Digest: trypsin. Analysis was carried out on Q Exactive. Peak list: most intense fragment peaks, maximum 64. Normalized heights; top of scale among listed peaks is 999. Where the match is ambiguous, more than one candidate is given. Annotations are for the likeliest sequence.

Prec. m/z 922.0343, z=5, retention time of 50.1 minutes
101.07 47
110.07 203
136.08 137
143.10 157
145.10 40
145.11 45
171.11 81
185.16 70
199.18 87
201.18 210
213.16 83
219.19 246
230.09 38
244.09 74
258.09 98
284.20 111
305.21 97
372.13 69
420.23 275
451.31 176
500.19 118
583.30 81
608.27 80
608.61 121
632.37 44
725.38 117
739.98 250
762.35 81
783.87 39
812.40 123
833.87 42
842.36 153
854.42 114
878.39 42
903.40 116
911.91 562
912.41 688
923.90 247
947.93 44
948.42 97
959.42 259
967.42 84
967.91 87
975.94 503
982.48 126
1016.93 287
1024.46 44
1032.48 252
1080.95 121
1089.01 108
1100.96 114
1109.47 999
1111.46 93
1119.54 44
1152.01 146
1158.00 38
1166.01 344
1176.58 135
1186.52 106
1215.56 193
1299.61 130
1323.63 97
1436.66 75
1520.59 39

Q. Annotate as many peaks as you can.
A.
451.31 y1
725.38 y3
854.42 y4
982.48 y5
1119.54 y6
1176.58 y7
1323.63 y8
911.91 y12^2
608.27 y12^3
975.94 y14^2
1032.48 y15^2
1089.01 y16^2
420.23 b1
583.30 b2
812.40 b4
1186.52 b7
1299.61 b8
1436.66 b9
762.35 b10^2
842.36 b11^2
923.90 b12^2
959.42 b13^2
1016.93 b14^2
1080.95 b15^2
1109.47 b16^2
1166.01 b17^2
1215.56 b18^2
903.40 y12-17^2
967.42 y14-17^2
833.87 b11-17^2
1100.96 b16-17^2
171.11 int. GL
185.16 int. LV-28
213.16 int. LV
230.09 int. PC[Carbamidomethyl]-28
244.09 int. NE
258.09 int. PC[Carbamidomethyl]
284.20 int. ILG
500.19 int. PC[Carbamidomethyl]NQ
101.07 imm Q
110.07 imm H
136.08 imm Y
305.21 intact tag
608.61 y12^3 isotope
912.41 y12^2 isotope

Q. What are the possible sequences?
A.
1. [iTRAQ8plex]-DYTQMNELHSC[Carbamidomethyl]YADQGLVILGAPC[Carbamidomethyl]NQFGHQENC[Carbamidomethyl]K[iTRAQ8plex] (very strong, 99%)

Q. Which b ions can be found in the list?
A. b1, b2, b4, b7, b8, b9, b10, b11, b12, b13, b14, b15, b16, b17 and b18.

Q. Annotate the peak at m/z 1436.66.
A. The identity of the m/z 1436.66 peak is b9: the first 9 residues (DYTQMNELH), charge 1+.